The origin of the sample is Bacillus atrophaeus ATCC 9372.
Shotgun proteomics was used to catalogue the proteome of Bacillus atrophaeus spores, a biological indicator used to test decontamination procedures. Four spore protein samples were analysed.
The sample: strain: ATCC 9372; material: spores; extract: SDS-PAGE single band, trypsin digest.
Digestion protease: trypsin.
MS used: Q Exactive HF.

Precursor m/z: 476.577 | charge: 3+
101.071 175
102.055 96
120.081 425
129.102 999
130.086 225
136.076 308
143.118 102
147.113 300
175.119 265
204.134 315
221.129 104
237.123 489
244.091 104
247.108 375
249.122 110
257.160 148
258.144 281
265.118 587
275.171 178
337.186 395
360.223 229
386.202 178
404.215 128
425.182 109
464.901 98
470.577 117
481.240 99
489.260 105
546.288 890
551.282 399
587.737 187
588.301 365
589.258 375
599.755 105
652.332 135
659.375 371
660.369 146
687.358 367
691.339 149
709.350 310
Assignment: QYKEGLGTFEQK
Match probability: 99%
Modifications: none; Monoisotopic mass: 1426.7092 Da; Share of listed intensity explained: 45%; Backbone bonds with an ion: 6 of 11; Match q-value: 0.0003; Protein match: Carboxymuconolactone decarboxylase-like domain-containing protein (BATR1942_14280, A0ABN3ZCR2); Position in protein: 16-27; Organism: Bacillus atrophaeus; Neutral mass: 1426.709 Da; Residues whose order the peaks leave open: Q1-L6
What each peak is: y1-H2O (129.102); imm. F (120.081); y4 (551.282); b5-NH3 (589.258); y6 (709.350); imm. Y (136.076); y1 (147.113); y2-NH3 (258.144); y1-NH3 (130.086); y2 (275.171); y3-H2O (386.202); a1 (101.071); y6-H2O (691.339); y2-H2O (257.160); y5 (652.332); y3 (404.215); p-H2O^3+ (470.577); imm. E (102.055)